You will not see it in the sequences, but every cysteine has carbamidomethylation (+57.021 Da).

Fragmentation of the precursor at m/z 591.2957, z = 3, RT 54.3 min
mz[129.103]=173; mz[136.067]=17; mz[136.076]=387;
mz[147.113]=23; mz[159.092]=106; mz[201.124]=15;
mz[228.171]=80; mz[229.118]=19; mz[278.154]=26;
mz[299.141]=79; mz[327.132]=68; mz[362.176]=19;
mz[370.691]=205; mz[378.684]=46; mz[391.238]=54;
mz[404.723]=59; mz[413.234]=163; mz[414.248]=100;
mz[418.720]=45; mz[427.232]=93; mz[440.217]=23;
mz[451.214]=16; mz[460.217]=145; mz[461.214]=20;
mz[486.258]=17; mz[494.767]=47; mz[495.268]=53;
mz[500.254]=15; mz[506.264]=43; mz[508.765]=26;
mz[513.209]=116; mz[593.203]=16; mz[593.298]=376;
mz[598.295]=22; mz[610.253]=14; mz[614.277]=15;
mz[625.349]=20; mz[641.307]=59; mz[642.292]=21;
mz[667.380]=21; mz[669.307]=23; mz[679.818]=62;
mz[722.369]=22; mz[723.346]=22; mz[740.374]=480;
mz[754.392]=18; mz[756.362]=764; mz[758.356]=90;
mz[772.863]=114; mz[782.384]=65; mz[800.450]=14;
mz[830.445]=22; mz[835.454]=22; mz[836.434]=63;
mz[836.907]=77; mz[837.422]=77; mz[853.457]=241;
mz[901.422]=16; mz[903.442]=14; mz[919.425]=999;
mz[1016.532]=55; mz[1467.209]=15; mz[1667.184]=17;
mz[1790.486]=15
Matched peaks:
129.103	y_1-H2O
136.076	Y immonium
147.113	y_1
159.092	W immonium
201.124	int(DI-CO)
228.171	b_2
229.118	int(DI)
278.154	y_2
327.132	int(PND)
362.176	b_6-NH3++
370.691	b_6++
378.684	y_6++
391.238	y_3
414.248	b_3
418.720	b_7-NH3++
427.232	b_7++
440.217	int(IYY)
451.214	y_7-H2O++
460.217	y_7++
500.254	b_8-NH3++
506.264	y_4
508.765	b_8++
513.209	int(WPND)
593.298	y_5
625.349	b_5
679.818	y_11++
722.369	b_6-H2O
723.346	b_6-NH3
740.374	b_6
756.362	y_6
772.863	y_12++
835.454	b_7-H2O
836.434	b_7-NH3
836.907	y_13++
853.457	b_7
901.422	y_7-H2O
919.425	y_7
1016.532	b_8
Proposed peptide: VKWPNDIYYSDLMK
Match probability: 0.99
Modified residues: none
Calculated mass: 1770.8651 Da
Error: +0.1 ppm
Share of listed intensity explained: 84%
Backbone bonds with an ion: 12 of 13
Protein match: Biotin--protein ligase (HLCS, P50747)
Location: 566-579
Protein's organism: Homo sapiens
Precursor neutral mass: 1770.865 Da

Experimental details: The sample was prepared from Homo sapiens. Proteolytic enzyme: trypsin. Note that fragmentation was by HCD.